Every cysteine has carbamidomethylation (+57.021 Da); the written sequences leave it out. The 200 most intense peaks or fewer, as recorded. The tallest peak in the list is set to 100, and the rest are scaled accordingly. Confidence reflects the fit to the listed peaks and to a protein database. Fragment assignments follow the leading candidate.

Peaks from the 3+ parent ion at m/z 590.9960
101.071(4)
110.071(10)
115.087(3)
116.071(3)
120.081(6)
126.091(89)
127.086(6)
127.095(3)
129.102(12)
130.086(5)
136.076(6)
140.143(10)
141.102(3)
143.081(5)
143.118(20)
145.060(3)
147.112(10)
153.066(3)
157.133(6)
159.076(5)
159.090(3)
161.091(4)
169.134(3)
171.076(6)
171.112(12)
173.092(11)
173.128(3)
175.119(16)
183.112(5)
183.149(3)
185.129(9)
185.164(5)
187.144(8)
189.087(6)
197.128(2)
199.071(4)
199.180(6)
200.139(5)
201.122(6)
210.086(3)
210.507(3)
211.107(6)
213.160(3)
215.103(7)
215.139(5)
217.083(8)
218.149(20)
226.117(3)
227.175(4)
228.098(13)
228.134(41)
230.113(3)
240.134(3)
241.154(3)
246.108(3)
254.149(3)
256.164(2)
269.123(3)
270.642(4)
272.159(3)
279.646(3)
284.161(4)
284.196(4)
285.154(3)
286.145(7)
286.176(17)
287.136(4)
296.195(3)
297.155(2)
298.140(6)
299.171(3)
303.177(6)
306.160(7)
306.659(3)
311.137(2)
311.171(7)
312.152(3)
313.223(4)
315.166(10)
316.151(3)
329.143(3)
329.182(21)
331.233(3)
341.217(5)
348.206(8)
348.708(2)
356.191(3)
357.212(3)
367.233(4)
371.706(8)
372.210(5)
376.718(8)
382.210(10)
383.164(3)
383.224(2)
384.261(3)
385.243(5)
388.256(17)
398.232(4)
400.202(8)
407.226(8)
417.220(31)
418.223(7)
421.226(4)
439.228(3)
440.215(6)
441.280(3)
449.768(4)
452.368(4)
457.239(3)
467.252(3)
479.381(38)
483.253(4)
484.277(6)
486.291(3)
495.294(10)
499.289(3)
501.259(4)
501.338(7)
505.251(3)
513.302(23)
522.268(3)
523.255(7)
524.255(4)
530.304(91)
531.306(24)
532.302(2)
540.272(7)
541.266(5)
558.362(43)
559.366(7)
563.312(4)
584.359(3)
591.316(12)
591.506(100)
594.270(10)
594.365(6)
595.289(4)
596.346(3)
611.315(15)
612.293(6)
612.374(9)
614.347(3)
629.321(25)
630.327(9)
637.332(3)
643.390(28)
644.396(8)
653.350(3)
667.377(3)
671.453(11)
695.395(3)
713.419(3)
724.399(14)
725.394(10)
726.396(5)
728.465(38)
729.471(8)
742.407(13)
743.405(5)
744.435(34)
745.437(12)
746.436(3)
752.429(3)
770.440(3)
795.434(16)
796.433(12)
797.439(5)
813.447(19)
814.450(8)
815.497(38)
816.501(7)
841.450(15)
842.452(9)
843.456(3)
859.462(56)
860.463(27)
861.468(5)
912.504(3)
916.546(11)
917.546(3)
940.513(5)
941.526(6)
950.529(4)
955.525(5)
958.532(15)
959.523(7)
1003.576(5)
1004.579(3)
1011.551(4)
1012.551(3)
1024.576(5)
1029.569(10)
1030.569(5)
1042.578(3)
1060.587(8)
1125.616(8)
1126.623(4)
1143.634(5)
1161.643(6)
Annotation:
- 101.071: a1+
- 126.091: imm. K(ac)-NH3
- 127.095: imm. K(ac)-NH3 M+1
- 143.118: imm. K(ac)
- 175.119: y1+
- 230.113: b2+
- 256.164: ALA internal
- 269.123: b3-H2O+
- 270.642: b5-H2O++
- 279.646: b5++
- 284.196: LAV internal
- 286.176: TAL internal
- 287.136: b3+
- 298.140: VDT-H2O internal
- 303.177: y2+
- 306.160: b6-H2O++
- 306.659: b6-H2O++ M+1
- 311.171: TGK(ac)-H2O internal
- 315.166: b6++
- 316.151: VDT internal
- 329.182: TGK(ac) internal
- 341.217: IIN internal
- 356.191: INQ internal
- 357.212: TALA internal
- 371.706: b7++
- 372.210: b7++ M+1
- 407.226: b8++
- 417.220: y3+
- 418.223: y3+ M+1
- 421.226: y7-H2O++
- 439.228: b4-H2O+
- 440.215: b4-NH3+
- 457.239: b4+
- 530.304: y4+
- 531.306: y4+ M+1
- 540.272: b5-H2O+
- 541.266: b5-NH3+
- 563.312: y10-NH3++
- 611.315: b6-H2O+
- 612.293: b6-NH3+
- 629.321: b6+
- 630.327: b6+ M+1
- 643.390: y5+
- 644.396: y5+ M+1
- 724.399: b7-H2O+
- 742.407: b7+
- 743.405: b7+ M+1
- 744.435: y6+
- 745.437: y6+ M+1
- 746.436: y6+ M+2
- 795.434: b8-H2O+
- 796.433: b8-H2O+ M+1
- 797.439: b8-H2O+ M+2
- 813.447: b8+
- 814.450: b8+ M+1
- 841.450: y7-H2O+
- 842.452: y7-H2O+ M+1
- 843.456: y7-H2O+ M+2
- 859.462: y7+
- 860.463: y7+ M+1
- 861.468: y7+ M+2
- 912.504: b9+
- 940.513: y8-H2O+
- 958.532: y8+
- 1011.551: y9-H2O+
- 1012.551: y9-H2O+ M+1
- 1029.569: y9+
- 1030.569: y9+ M+1
- 1125.616: y10-NH3+
- 1126.623: y10-NH3+ M+1
Putative peptide: QTGK(ac)TALAVDTIINQR
ID confidence: 98%
Modifications: acetylation on K4 | Precursor mass error: +1.5 ppm | Matched intensity: 46% | Bond coverage: 14 of 15 | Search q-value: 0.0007 | Taxon: Streptomyces coelicolor | Stretches of unproven order: Q1-T2

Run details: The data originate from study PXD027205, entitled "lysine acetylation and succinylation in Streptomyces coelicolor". organism=Streptomyces coelicolor. Experimental condition: strain: M145; material: mycelium cells; medium: TSB with 50 mM glucose; time: log phase, 2 days. The digest was prepared with trypsin. Instrument: Q Exactive HF-X (fragmentation by HCD).